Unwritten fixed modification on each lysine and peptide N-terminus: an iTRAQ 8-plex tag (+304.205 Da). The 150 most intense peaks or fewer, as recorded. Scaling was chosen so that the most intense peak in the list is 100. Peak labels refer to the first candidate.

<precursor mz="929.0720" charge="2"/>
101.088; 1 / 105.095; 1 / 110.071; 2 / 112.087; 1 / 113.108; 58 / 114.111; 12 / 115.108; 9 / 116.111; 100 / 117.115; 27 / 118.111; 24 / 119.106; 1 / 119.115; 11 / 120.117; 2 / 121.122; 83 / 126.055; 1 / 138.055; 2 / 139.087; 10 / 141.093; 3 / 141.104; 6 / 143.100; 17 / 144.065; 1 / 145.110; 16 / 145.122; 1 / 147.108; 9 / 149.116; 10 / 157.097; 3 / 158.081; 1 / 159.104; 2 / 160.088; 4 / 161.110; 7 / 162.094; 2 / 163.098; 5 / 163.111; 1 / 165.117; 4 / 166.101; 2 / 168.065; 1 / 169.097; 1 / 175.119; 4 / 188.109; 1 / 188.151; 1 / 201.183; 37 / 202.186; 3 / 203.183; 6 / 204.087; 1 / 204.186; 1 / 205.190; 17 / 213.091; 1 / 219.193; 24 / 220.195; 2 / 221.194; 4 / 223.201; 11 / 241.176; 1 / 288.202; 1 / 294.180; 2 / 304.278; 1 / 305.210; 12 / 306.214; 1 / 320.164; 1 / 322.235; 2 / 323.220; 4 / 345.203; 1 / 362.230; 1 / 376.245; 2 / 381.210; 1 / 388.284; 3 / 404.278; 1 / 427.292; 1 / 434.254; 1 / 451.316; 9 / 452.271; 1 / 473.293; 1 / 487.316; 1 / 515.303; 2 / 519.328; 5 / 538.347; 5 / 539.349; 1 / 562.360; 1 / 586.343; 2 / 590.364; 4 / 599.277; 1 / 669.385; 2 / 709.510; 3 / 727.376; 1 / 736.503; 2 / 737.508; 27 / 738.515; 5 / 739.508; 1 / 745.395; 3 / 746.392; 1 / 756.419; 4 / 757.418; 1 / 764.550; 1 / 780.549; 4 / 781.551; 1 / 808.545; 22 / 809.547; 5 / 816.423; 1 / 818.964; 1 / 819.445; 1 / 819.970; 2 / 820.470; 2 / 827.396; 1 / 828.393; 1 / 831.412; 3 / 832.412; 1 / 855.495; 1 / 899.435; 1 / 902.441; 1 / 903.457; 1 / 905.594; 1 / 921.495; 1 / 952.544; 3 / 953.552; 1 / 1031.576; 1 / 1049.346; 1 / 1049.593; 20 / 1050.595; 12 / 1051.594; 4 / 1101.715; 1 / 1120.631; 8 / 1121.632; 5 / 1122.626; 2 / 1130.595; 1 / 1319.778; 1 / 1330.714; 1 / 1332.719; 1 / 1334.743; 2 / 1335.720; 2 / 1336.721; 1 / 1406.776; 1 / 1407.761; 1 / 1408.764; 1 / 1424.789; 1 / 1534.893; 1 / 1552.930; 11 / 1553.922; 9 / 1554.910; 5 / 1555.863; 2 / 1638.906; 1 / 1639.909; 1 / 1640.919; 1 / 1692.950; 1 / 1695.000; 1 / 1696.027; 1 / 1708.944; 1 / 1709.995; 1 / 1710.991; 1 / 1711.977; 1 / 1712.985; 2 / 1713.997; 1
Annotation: 451.316 -> y1 +K, 538.347 -> y2 +S, 669.385 -> y3 +M, 756.419 -> y4 +S, 855.495 -> y5 +V, 952.544 -> y6 +P, 1049.593 -> y7 +P, 1120.631 -> y8 +A, 737.508 -> b1 +K, 808.545 -> b2 +A, 905.594 -> b3 +P, 1101.715 -> b5 +PV, 1319.778 -> b7 +SM, 1031.576 -> y7-H2O, 709.510 -> a1, 780.549 -> a2, 294.180 -> int(PPV), 381.210 -> int(PPVS), 305.210 -> cleaved tag, 113.108 -> reporter, 114.111 -> reporter, 115.108 -> reporter, 116.111 -> reporter, 117.115 -> reporter, 118.111 -> reporter, 119.106 -> reporter, 119.115 -> reporter, 120.117 -> reporter, 121.122 -> reporter, 306.214 -> cleaved tag iso1, 539.349 -> y2 iso1, 738.515 -> b1 iso1, 757.418 -> y4 iso1, 781.551 -> a2 iso1, 809.547 -> b2 iso1, 953.552 -> y6 iso1, 1050.595 -> y7 iso1, 1051.594 -> y7 iso2, 1121.632 -> y8 iso1, 1122.626 -> y8 iso2
Assignment: KAPPVSMSK
Estimated confidence: almost certain, 99%
Modifications: only the fixed ones | Formula: C62[13C]21H145N20[15N]3O21S | Bonds covered: 8 of 8 | Neutral mass: 1856.129 Da | Residues the ladder does not order: none

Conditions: Species of origin: Acanthochromis polyacanthus. Conditions of this sample: material: whole brain; time: juvenile, 5 weeks old; extract: protein, tryptic peptides, SCX fractionated; mixed channels: control and elevated CO2 (short-term, long-term, inter-generational) for sensitive and tolerant parental phenotypes. Proteolysis: trypsin. Analysis was carried out on Q Exactive HF.